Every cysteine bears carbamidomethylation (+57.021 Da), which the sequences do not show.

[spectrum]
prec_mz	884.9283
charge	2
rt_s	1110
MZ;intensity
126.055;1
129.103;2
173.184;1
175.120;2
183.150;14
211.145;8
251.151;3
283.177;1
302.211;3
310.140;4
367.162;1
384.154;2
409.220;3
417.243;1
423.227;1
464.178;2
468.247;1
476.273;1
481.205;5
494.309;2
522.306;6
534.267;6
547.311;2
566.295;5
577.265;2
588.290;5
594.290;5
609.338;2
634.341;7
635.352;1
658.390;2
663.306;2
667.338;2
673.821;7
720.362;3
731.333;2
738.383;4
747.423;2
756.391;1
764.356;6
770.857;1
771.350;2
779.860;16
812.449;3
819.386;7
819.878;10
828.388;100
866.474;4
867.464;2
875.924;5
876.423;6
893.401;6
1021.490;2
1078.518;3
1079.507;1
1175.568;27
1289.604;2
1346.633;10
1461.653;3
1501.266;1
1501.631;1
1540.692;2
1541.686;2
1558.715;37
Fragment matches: {"175.120": "y1", "183.150": "a2", "211.145": "b2", "283.177": "int PGK", "310.140": "int PPD", "367.162": "int PPDG", "384.154": "int PDGN", "423.227": "b4", "481.205": "int PPDGN", "534.267": "y6", "566.295": "a6", "577.265": "b6-NH3", "588.290": "y12(2+)", "594.290": "b6", "663.306": "y7", "673.821": "y14(2+)", "731.333": "y15(2+)", "764.356": "y8", "770.857": "y16-H2O(2+)", "771.350": "y16-NH3(2+)", "779.860": "y16(2+)", "819.386": "y17-H2O(2+)", "819.878": "y17-NH3(2+)", "828.388": "y17(2+)", "875.924": "precursor-H2O(2+)", "876.423": "precursor-NH3(2+)", "893.401": "y9", "1021.490": "y10", "1078.518": "y11", "1175.568": "y12", "1289.604": "y13", "1346.633": "y14", "1461.653": "y15", "1540.692": "y16-H2O", "1541.686": "y16-NH3", "1558.715": "y16"}
Best candidate: LPPDGNPGKETEGGSGTR, 99%
Molecular formula: C72H117N23O29; Error: +1.9 ppm; Explained intensity: 83%; Bond coverage: 13 of 17

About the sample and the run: The sample under study is from Ursus arctos arctos. Plasma proteomics of wild subadult Scandinavian brown bears sampled during hibernation (winter) and in the active state (summer). Paired winter and summer samples from the same bears allow identification of proteins linked to hibernation physiology. Sample details: material: blood plasma (EDTA); extract: 50K MWCO filter permeate. Peptides were generated by digestion with trypsin. The peptide ions were fragmented by HCD; the mass spectrometer was Q Exactive HF.